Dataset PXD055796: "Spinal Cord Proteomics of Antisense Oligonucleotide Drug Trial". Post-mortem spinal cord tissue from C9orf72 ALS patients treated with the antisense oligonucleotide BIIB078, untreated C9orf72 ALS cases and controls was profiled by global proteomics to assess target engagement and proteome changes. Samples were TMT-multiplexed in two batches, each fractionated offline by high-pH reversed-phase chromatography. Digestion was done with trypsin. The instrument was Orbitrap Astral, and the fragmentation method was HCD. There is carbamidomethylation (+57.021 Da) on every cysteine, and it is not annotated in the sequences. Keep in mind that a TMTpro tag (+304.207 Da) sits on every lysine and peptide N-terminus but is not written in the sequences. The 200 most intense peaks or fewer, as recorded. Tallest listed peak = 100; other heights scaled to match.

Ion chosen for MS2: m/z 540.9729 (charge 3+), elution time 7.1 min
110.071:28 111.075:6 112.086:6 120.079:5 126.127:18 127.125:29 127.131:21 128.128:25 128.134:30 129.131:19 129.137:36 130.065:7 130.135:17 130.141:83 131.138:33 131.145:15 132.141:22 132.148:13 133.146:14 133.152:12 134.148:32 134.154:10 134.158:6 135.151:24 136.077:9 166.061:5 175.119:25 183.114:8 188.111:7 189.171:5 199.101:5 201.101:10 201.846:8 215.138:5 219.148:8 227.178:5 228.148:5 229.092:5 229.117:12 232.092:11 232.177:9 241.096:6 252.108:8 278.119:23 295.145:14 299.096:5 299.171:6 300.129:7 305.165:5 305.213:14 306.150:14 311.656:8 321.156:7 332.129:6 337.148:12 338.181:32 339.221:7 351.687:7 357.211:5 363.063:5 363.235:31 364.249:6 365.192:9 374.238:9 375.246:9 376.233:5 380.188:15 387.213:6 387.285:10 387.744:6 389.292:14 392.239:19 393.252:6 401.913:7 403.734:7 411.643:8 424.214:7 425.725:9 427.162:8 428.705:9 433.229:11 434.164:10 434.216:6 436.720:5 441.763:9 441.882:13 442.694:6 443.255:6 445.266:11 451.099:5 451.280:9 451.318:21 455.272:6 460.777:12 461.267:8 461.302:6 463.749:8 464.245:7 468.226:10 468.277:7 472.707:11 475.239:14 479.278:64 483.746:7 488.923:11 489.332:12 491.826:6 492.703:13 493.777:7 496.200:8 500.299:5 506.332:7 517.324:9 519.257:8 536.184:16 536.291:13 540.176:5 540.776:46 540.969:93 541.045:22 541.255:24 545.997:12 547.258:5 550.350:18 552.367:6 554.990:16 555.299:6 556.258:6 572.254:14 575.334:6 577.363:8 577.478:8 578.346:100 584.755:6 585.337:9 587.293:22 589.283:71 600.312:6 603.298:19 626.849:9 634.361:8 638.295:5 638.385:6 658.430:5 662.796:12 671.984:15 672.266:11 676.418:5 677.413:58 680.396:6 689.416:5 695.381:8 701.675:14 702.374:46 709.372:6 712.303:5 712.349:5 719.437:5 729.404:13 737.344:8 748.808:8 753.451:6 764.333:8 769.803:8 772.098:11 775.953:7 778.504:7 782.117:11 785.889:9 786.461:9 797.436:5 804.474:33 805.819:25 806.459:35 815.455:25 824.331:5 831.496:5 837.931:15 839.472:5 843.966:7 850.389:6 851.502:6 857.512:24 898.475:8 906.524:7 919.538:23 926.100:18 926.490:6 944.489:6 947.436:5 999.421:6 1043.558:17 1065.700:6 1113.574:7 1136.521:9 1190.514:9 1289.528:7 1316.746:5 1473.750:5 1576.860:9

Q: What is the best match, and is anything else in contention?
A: SSVVELINHYR [very high]

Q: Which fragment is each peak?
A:
m/z 110.071: immonium H
m/z 111.075: immonium H 13C
m/z 112.086: immonium R-NH3
m/z 126.127: reporter ion
m/z 127.125: reporter ion
m/z 127.131: reporter ion
m/z 128.128: reporter ion
m/z 128.134: reporter ion
m/z 129.131: reporter ion
m/z 129.137: reporter ion
m/z 130.135: reporter ion
m/z 130.141: reporter ion
m/z 131.138: reporter ion
m/z 131.145: reporter ion
m/z 132.141: reporter ion
m/z 132.148: reporter ion
m/z 133.146: reporter ion
m/z 133.152: reporter ion
m/z 134.148: reporter ion
m/z 134.154: reporter ion
m/z 134.158: reporter ion
m/z 135.151: reporter ion
m/z 136.077: immonium Y
m/z 175.119: y1
m/z 229.117: int. VE
m/z 252.108: int. NH
m/z 295.145: y4^2
m/z 305.213: tag ion
m/z 321.156: y2-NH3
m/z 338.181: y2
m/z 351.687: y5^2
m/z 364.249: a1
m/z 365.192: int. INH
m/z 392.239: b1
m/z 451.280: a2
m/z 461.267: b2-H2O
m/z 463.749: y7-H2O^2
m/z 475.239: y3
m/z 479.278: b2
m/z 540.969: prec^3
m/z 550.350: a3
m/z 572.254: y4-NH3
m/z 578.346: b3
m/z 589.283: y4
m/z 677.413: b4
m/z 702.374: y5
m/z 806.459: b5
m/z 815.455: y6
m/z 919.538: b6
m/z 926.490: y7-H2O
m/z 944.489: y7
m/z 1043.558: y8